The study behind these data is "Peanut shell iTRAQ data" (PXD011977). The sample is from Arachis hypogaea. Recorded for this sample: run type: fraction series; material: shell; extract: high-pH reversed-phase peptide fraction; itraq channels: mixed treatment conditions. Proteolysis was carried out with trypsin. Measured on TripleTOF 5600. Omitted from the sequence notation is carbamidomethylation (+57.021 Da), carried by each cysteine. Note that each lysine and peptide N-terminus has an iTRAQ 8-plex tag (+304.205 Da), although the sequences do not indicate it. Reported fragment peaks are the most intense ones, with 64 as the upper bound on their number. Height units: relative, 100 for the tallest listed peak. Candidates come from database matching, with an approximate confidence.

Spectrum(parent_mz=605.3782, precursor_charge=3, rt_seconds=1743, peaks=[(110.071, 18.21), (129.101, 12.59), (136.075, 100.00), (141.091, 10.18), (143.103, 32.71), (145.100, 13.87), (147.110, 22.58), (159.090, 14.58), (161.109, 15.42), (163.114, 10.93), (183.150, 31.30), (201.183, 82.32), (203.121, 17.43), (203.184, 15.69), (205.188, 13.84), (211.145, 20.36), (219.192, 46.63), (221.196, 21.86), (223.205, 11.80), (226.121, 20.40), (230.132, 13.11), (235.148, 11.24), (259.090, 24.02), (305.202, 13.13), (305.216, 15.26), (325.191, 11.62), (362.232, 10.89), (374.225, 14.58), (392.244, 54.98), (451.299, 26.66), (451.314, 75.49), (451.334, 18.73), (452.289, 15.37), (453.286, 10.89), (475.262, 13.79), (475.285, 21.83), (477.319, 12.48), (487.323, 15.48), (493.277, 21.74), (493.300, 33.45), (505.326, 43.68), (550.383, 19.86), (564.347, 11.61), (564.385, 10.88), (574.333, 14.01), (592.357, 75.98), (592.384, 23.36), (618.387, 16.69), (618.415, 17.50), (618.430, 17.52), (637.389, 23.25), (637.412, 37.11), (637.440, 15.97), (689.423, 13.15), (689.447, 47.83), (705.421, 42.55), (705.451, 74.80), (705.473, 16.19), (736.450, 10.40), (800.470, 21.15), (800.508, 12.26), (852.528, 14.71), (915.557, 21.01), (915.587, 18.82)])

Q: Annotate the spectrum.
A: y1 at 451.314, y2 at 550.383, y3 at 637.412, y4 at 800.470, b1 at 392.244, b2 at 493.300, b3 at 592.357, b4 at 705.451, b6 at 915.587, b2-H2O at 475.285, imm(Y) at 136.075

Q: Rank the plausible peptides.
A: STVLPIVYSVK - 0.99

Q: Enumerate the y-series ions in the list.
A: y1, y2, y3 and y4.

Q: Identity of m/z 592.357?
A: Ion b3 is the peak at m/z 592.357: the first 3 residues (STV), charge 1+.

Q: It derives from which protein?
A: Protein TPLATE (Ahy_B06g084846, A0A444YSY4), residues 250 to 260; the same sequence is also encoded elsewhere (other genes: 1).